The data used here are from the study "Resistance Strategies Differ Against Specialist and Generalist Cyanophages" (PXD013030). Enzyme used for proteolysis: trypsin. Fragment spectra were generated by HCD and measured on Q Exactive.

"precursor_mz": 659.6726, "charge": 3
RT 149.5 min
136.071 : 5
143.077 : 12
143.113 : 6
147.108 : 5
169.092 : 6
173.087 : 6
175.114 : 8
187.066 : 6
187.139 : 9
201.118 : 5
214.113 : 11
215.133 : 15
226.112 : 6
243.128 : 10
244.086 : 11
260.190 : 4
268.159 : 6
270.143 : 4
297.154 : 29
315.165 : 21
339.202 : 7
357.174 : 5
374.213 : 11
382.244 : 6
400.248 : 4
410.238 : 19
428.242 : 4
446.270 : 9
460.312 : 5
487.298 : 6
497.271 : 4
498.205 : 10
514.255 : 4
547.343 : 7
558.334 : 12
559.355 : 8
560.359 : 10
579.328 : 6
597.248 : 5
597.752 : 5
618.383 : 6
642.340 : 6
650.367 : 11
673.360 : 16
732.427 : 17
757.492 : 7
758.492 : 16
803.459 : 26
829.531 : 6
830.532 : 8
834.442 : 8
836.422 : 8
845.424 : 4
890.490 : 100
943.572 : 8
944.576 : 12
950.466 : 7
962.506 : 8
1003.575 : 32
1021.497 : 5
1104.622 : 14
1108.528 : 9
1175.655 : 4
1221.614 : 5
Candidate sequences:
  LEAAEK[Glutaryl]LSANYDAIAQR 40%
Annotation: y3 at 374.213, y4 at 487.298, b5 at 514.255, y5 at 558.334, y6 at 673.360, y7 at 836.422, y8 at 950.466, y9 at 1021.497, y10 at 1108.528, y11 at 1221.614